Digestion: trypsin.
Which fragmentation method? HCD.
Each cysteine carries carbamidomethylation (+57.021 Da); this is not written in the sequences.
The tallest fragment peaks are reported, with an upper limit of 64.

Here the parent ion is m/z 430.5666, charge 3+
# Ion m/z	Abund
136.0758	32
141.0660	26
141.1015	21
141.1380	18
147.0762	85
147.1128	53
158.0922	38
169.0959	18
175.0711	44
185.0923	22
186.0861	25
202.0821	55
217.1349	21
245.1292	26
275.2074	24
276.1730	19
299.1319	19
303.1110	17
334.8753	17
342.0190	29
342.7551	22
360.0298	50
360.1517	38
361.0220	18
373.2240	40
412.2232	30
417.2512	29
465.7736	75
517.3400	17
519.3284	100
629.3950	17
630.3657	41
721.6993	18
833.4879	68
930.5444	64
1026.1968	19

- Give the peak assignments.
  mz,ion
141.1015,AP-CO internal
147.0762,a2
147.1128,y1
158.0922,NA-CO internal
169.0959,AP internal
175.0711,b2
185.0923,PS internal
186.0861,NA internal
202.0821,SN internal
217.1349,PF-CO internal
245.1292,PF internal
275.2074,y2
276.1730,FK internal
360.1517,b4
373.2240,PFK internal
417.2512,y7++
465.7736,y8++
519.3284,y4
630.3657,y5-NH3
833.4879,y7
930.5444,y8

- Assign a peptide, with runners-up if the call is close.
  SSNAPSVQPFKK
Probability: 99%
Lower-ranked matches: -

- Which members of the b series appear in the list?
  b2 and b4.

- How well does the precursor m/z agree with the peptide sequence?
  The m/z calculates to 430.5665, so the error is +0.3 ppm.

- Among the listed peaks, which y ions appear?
  y1, y2, y4, y7 and y8.